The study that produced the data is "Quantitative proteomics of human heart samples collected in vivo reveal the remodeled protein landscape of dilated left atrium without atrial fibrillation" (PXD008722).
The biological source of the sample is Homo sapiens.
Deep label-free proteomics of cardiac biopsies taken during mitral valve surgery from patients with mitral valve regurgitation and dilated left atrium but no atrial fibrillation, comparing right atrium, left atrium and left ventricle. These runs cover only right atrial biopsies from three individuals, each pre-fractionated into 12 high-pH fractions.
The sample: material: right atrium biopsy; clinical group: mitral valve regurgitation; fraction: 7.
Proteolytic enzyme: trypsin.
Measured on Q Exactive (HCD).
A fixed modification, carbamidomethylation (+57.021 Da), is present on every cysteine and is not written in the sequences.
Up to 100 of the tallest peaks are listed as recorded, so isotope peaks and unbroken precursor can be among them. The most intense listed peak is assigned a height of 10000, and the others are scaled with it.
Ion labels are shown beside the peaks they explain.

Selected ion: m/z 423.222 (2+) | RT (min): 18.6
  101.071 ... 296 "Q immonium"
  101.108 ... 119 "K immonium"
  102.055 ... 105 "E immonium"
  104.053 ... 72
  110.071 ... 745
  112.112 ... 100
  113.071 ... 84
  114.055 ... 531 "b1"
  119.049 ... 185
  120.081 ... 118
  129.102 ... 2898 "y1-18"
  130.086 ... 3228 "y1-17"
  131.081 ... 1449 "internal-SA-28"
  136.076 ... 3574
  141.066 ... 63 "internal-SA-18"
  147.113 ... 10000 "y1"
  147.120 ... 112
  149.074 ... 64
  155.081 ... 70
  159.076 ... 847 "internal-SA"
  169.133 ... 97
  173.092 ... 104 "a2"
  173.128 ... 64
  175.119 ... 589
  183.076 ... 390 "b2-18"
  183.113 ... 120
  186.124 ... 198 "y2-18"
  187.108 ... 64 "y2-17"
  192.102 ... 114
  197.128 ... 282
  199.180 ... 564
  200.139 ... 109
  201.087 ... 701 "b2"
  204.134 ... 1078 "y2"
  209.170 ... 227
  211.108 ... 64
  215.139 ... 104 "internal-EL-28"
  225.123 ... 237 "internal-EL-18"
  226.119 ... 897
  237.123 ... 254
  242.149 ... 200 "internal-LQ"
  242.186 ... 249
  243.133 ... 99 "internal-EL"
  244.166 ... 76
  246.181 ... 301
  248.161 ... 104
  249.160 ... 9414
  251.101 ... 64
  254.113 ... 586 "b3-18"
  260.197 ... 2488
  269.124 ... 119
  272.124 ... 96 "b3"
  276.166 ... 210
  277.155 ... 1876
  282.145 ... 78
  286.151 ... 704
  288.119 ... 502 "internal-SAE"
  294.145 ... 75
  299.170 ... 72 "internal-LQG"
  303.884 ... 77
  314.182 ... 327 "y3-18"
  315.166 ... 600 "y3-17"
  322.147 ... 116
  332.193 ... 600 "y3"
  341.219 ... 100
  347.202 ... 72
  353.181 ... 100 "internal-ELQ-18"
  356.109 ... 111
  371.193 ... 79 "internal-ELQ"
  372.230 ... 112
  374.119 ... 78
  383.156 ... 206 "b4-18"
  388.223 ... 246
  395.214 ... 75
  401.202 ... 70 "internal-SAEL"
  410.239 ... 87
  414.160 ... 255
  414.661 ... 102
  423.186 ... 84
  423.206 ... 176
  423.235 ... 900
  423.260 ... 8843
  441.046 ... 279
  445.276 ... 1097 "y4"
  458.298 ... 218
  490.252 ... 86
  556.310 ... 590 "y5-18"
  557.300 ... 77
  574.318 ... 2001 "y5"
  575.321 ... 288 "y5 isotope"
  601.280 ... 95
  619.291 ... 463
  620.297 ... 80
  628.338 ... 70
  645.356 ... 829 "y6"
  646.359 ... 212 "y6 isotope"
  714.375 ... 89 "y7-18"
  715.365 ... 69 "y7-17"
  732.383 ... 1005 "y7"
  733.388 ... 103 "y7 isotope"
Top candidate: (+42.01)-ASAELQGK
Reliability: 99%
Elemental formula: C35H60N10O14; Monoisotopic mass: 844.4290 Da; Cleavages seen: 7 of 7; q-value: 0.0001; Protein match: Protein phosphatase 1 regulatory subunit 21 (PPP1R21, Q6ZMI0); Position in protein: 2-9; Precursor neutral mass: 844.429 Da; Order not shown by the fragments: none